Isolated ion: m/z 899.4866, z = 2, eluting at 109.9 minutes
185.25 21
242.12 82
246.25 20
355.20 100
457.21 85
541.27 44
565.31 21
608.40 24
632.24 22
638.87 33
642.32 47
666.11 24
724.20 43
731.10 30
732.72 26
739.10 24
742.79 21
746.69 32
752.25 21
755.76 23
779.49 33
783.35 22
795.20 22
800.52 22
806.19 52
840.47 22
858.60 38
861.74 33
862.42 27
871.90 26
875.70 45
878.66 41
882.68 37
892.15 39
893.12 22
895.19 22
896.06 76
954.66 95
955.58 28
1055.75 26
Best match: [+43.0058]-VVIWTTTPWTLPANR
Reliability: 0.90
Elemental formula: C84H128N22O22
Intensity explained: 34%
Bonds covered: 6 of 14
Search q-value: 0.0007
What each peak is:
  242.12 b2
  355.20 b3
  457.21 y4
  541.27 b4
  642.32 b5
  840.47 y7-NH3
  954.66 y8
  955.58 y8 isotope

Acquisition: Source species: Methylorubrum extorquens PA1. The digest was prepared with trypsin. Instrument = Orbitrap Fusion; fragmentation = HCD. Fragment masses are of low resolution, good to about 0.5 m/z.